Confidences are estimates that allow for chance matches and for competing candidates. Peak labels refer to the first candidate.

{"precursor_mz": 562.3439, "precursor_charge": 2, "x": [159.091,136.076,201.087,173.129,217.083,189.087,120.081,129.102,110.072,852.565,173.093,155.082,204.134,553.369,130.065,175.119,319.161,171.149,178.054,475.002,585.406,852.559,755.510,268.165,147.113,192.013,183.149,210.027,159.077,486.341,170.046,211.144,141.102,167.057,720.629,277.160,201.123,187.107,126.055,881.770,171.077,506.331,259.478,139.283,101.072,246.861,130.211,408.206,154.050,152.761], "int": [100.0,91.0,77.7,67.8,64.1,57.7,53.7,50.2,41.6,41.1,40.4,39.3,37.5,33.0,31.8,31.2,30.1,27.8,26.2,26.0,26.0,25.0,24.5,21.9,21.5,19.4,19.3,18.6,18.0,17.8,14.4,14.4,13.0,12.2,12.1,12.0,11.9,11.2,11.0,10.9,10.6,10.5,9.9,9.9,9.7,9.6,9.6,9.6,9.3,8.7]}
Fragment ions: 173.093 a2, 175.119 y1, 201.087 b2, 486.341 y4, 585.406 y5, 755.510 y7, 852.565 y8
Best hit: AEAPGIVLVVR
P(correct): 0.99
Modifications: none; Elemental formula: C51H90N14O14; Monoisotopic mass: 1122.6761 Da; Explained intensity: 18%; Neutral mass: 1122.673 Da; Residues whose order the peaks leave open: A1-E2, G5-I6, L8-V10

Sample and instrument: Protease used: trypsin. MS used: Orbitrap Fusion. Multiply charged fragments may be listed at their singly charged m/z, since the data were charge-deconvoluted.